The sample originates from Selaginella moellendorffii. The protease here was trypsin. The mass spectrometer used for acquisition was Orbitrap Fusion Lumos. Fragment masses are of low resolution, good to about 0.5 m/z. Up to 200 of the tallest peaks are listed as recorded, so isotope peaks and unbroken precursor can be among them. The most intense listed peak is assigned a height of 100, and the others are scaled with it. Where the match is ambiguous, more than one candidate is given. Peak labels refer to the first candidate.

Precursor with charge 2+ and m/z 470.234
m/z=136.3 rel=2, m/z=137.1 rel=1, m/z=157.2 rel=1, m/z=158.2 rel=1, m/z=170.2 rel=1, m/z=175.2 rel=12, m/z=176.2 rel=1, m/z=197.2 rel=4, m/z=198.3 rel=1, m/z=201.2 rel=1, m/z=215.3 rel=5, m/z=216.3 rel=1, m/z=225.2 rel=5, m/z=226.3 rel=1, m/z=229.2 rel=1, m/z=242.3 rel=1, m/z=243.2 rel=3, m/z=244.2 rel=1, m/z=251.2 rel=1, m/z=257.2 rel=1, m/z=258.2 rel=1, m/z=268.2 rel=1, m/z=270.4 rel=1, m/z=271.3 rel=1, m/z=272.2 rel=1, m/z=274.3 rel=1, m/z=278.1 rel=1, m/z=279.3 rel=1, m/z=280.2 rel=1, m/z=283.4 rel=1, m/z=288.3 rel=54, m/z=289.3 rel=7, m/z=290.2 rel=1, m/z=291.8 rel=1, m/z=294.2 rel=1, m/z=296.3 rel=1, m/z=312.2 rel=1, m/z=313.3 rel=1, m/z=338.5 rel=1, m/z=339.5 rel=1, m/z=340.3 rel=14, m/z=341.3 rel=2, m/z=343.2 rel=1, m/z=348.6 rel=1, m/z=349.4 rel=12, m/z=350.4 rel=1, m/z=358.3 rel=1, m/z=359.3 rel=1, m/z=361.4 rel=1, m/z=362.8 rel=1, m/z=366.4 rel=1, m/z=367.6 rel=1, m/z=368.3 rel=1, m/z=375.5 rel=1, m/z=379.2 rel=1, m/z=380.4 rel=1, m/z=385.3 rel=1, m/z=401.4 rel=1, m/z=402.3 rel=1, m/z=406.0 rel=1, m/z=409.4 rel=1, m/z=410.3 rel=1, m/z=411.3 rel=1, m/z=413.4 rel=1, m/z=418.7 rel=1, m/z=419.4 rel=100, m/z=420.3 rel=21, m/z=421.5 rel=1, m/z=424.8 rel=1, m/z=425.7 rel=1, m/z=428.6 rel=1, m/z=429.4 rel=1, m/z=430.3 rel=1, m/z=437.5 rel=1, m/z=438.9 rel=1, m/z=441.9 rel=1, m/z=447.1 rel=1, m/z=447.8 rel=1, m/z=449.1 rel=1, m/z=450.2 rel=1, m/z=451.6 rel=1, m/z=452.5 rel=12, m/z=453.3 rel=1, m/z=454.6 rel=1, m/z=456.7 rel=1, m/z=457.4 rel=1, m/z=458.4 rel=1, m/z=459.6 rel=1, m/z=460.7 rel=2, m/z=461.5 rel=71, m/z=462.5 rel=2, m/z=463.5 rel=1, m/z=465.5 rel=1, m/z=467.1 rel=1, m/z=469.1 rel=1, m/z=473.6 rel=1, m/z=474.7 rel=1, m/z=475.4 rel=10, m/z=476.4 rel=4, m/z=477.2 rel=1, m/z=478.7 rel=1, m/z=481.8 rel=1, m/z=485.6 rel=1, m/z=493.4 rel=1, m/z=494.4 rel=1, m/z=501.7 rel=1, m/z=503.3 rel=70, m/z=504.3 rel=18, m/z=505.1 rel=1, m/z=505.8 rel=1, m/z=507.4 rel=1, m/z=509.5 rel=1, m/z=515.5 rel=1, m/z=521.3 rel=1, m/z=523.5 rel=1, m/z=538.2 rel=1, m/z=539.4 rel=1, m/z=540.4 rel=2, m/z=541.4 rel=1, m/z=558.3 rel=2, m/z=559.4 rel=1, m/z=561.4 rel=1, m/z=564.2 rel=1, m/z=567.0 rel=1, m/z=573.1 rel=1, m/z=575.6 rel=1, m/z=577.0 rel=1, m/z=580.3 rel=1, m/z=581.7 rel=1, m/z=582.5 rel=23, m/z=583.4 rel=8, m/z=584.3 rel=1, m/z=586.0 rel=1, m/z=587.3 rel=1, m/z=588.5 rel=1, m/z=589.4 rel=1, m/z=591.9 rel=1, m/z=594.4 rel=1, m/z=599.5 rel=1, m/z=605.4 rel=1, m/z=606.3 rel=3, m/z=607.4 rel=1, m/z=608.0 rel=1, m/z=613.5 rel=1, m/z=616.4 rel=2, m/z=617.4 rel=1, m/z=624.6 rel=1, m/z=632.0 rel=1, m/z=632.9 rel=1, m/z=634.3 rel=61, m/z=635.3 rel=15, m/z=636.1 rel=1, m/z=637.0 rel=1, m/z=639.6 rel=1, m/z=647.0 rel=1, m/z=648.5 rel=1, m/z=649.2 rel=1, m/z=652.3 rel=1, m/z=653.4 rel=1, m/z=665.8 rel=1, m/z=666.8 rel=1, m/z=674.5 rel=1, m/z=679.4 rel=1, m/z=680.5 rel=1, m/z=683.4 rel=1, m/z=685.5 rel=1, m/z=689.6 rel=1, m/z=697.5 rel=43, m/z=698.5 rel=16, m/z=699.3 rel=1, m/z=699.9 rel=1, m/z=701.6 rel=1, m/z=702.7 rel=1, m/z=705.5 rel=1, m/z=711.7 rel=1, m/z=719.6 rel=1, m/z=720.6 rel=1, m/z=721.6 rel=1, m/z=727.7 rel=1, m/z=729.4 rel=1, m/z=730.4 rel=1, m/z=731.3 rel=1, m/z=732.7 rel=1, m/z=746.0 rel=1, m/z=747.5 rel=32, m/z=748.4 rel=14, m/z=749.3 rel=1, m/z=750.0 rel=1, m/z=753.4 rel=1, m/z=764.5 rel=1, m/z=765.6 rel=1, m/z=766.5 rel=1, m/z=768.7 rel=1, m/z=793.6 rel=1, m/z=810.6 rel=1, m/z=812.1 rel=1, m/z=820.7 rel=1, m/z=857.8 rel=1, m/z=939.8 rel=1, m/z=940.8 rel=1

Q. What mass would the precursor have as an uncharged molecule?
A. 938.453 Da, the result of (m/z minus 1.00728) times 2.

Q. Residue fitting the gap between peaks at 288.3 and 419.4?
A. A gap of 131.1 fits methionine (M), residue mass 131.0.

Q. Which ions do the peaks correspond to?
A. 175.2 (y1), 288.3 (y2), 419.4 (y3), 582.5 (y4), 697.5 (y5), 349.4 (y5^2), 243.2 (b2), 225.2 (b2-H2O), 340.3 (b3-H2O), 503.3 (b4-H2O), 634.3 (b5-H2O), 747.5 (b6-H2O), 215.3 (a2), 461.5 (precursor-H2O^2), 420.3 (y3 isotope), 504.3 (b4-H2O isotope), 583.4 (y4 isotope), 635.3 (b5-H2O isotope), 698.5 (y5 isotope), 748.4 (b6-H2O isotope)

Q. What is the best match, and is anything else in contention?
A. EIDYMLR (confidence 99%)

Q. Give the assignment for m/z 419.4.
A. The signal at m/z 419.4 corresponds to y3, namely the last 3 residues (MLR), charge 1+.

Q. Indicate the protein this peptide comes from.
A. Ribulose bisphosphate carboxylase small subunit, chloroplastic (RBCS, D8T7L5), residues 87 to 93.